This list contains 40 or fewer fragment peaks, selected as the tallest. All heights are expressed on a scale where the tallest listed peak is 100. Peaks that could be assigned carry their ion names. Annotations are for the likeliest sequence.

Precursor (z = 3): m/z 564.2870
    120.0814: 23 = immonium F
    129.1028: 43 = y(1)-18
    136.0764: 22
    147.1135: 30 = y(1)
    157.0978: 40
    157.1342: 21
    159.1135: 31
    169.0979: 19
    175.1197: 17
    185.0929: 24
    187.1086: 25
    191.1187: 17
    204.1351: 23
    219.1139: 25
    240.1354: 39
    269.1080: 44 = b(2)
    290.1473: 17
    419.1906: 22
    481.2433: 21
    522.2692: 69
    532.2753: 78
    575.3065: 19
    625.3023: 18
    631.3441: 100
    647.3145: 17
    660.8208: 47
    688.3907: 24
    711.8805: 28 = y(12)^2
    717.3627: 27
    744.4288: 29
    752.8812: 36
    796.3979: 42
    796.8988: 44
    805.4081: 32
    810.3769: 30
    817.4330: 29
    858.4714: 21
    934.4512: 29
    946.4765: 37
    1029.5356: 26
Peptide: MHLSTEEKQAIFEK [60%]
Precursor neutral mass: 1689.839 Da

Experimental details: Sample details: organism: mouse cecal microbiota; treatment: 100% U-13C glucose labelling; medium: deoxygenated M9 medium with 0.3 g/L sodium thioglycolate; setting: anaerobic incubation. Proteins were proteolysed with trypsin. Instrument: Orbitrap Fusion Lumos (fragmentation by HCD).